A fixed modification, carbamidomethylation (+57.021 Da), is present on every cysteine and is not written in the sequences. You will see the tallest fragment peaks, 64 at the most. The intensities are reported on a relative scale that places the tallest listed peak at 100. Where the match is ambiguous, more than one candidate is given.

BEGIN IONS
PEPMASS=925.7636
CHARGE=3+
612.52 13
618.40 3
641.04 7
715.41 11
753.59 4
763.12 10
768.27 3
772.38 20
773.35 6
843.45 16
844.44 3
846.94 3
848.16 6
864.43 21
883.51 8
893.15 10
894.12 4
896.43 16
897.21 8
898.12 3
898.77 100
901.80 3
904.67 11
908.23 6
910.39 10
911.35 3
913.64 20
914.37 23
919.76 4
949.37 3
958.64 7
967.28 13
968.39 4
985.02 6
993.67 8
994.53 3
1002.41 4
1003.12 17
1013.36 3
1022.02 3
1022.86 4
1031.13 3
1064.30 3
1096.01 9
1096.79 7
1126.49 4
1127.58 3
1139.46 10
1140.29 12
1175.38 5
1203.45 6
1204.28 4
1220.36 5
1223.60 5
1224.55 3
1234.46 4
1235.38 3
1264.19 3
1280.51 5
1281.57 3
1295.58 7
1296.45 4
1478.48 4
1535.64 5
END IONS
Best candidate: QGPSGASGERGPP[+15.9949]GP[+15.9949]MGPP[+15.9949]GLAGPP[+15.9949]GESGR
Conf.: doubtful
Other possibilities: QGPSGASGERGPP[+15.9949]GPM[+15.9949]GPP[+15.9949]GLAGPP[+15.9949]GESGR (doubtful); QGPSGASGERGPPGP[+15.9949]M[+15.9949]GPP[+15.9949]GLAGPP[+15.9949]GESGR (doubtful); QGPSGASGERGPP[+15.9949]GP[+15.9949]MGPP[+15.9949]GLAGP[+15.9949]PGESGR (doubtful)
The peaks do not settle the modification site.
Measured neutral mass: 2774.269 Da
What each peak is, taking the likeliest candidate: y13++ at 612.52 | y6 at 618.40 | y7 at 715.41 | y16++ at 763.12 | y8 at 772.38 | y8 M+1 at 773.35 | y9 at 843.45 | y9 M+1 at 844.44 | y18++ at 848.16 | y28+++ at 864.43 | y19++ at 896.43 | b20++ or b10-NH3 at 910.39 | b21++ at 967.28 | b23++ at 1031.13 | y23++ at 1096.01 | y12 at 1126.49 | y12 M+1 at 1127.58 | y24++ at 1139.46 | y25++ at 1175.38 | y13 at 1223.60 | y13 M+1 at 1224.55

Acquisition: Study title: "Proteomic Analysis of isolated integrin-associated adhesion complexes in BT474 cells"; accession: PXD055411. In terms of species, the sample is from Homo sapiens. Recorded for this sample: strain: BT474; material: isolated integrin-associated adhesion complexes. Acquisition instrument: LTQ FT. Expect fragment mass errors of up to 0.5 m/z.